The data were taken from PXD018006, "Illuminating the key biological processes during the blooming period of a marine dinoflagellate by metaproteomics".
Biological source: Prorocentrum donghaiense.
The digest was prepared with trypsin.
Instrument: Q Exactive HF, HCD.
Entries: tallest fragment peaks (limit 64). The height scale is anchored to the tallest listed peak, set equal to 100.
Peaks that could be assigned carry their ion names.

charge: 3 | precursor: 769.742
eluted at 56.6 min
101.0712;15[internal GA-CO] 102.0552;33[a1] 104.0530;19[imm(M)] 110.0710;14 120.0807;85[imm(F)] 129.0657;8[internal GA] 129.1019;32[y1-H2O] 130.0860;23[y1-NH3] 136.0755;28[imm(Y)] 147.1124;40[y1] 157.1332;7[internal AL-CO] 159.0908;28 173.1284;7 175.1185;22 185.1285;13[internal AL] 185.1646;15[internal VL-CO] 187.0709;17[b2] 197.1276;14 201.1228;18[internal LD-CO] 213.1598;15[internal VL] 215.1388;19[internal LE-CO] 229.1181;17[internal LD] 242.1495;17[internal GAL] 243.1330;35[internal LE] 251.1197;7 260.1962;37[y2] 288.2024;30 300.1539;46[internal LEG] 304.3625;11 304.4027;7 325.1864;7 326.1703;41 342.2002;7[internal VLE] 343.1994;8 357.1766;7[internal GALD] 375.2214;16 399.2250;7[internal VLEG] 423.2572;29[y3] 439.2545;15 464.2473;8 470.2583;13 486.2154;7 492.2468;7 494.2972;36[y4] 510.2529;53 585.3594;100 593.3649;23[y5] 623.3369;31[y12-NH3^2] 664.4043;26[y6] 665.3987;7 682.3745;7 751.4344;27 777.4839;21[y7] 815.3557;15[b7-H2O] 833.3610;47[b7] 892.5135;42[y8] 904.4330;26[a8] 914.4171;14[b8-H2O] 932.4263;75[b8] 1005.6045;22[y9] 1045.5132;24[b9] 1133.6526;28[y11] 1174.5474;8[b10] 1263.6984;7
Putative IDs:
- EGFRDPMVLEGALDLAVAYLK, probability 0.99
Modified residues: none; Formula: C105H167N25O31S; Calculated monoisotopic mass: 2306.1981 Da; Intensity explained: 69%; Protein match: Uncharacterized protein (PCOR1329_LOCUS21661, A0ABN9RLB9); Neutral mass: 2306.204 Da; Stretches of unproven order: E1-G2, F3-M7, G11-A12